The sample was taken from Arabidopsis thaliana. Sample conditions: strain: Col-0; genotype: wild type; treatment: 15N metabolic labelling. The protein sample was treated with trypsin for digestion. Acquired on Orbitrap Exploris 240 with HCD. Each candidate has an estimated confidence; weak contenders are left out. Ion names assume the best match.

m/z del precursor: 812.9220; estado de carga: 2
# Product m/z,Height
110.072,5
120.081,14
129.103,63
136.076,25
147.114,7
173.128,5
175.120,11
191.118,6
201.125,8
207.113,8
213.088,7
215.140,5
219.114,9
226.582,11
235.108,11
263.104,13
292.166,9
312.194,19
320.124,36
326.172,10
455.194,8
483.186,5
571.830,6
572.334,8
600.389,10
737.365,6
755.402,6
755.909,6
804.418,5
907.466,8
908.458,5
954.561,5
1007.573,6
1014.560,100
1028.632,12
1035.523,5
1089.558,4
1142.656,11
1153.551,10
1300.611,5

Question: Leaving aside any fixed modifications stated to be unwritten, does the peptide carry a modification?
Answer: No, there is none to report.

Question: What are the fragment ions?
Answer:
- 175.120: y1 +R
- 600.389: y6
- 1014.560: y10
- 1142.656: y11 +K
- 571.830: y11(2+)
- 755.402: y14(2+) +FGY
- 263.104: b2 +DF
- 320.124: b3 +G
- 483.186: b4 +Y
- 235.108: a2
- 455.194: a4
- 292.166: int YK
- 120.081: Imm-F
- 136.076: Imm-Y
- 572.334: y11(2+)+i
- 755.909: y14(2+)+i

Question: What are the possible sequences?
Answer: {"DFGYKPTTDLAAGLR": "near certain, 99%"}

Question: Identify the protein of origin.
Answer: UDP-glucuronate 4-epimerase 6 (GAE6, Q9LIS3), residues 419 to 433.

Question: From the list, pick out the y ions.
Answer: y1, y6, y10, y11 and y14.

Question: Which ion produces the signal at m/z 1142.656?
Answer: m/z 1142.656 is due to y11, that is, the last 11 residues (KPTTDLAAGLR), charge 1+.

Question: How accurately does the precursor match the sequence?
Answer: Error in ppm: +2.3 (calculated m/z 812.9201).